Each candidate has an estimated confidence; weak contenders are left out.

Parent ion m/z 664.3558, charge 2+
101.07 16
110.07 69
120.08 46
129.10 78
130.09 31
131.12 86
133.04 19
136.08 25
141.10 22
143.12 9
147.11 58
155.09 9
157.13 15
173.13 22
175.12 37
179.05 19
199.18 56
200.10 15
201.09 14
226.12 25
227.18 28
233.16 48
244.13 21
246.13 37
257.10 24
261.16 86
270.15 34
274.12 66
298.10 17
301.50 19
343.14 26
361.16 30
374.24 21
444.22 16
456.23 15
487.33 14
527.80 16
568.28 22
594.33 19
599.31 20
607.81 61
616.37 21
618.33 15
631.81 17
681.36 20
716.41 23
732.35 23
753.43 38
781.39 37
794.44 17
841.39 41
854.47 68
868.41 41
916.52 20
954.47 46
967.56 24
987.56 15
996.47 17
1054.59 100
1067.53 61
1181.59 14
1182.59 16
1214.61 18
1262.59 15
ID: LC(cam)SITHELLNK
Match probability: 99%
Chemical formula: C57H98N16O18S
Calculated mass: 1326.6966 Da
Error: +0.4 ppm
Bonds covered: 10 of 10
Protein: Tetratricopeptide repeat and ankyrin repeat containing 1 (TRANK1, A0A8V0YQJ5)
Protein positions: 2203-2213
Taxon: Gallus gallus
Residues whose order the peaks leave open: none
Interpreted peaks:
101.07 16 n/a
110.07 69 imm(H)
120.08 46 n/a
129.10 78 y1-H2O
130.09 31 y1-NH3
131.12 86 n/a
133.04 19 imm(C(cam))
136.08 25 n/a
141.10 22 n/a
143.12 9 n/a
147.11 58 y1
155.09 9 n/a
157.13 15 n/a
173.13 22 n/a
175.12 37 n/a
179.05 19 n/a
199.18 56 internal LL-CO
200.10 15 n/a
201.09 14 n/a
226.12 25 n/a
227.18 28 internal LL
233.16 48 n/a
244.13 21 y2-NH3
246.13 37 a2
257.10 24 n/a
261.16 86 y2
270.15 34 n/a
274.12 66 b2
298.10 17 n/a
301.50 19 n/a
343.14 26 b3-H2O
361.16 30 b3
374.24 21 y3
444.22 16 n/a
456.23 15 b4-H2O
487.33 14 y4
527.80 16 y9++
568.28 22 n/a
594.33 19 n/a
599.31 20 y10-NH3++
607.81 61 y10++
616.37 21 y5
618.33 15 n/a
631.81 17 n/a
681.36 20 n/a
716.41 23 n/a
732.35 23 n/a
753.43 38 y6
781.39 37 n/a
794.44 17 n/a
841.39 41 b7
854.47 68 y7
868.41 41 n/a
916.52 20 n/a
954.47 46 b8
967.56 24 y8
987.56 15 n/a
996.47 17 n/a
1054.59 100 y9
1067.53 61 n/a
1181.59 14 b10
1182.59 16 b10 iso1
1214.61 18 y10
1262.59 15 n/a

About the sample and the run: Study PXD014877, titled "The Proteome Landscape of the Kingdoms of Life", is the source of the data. Digestion protease: trypsin. The peptide ions were fragmented by HCD; the mass spectrometer was Q Exactive.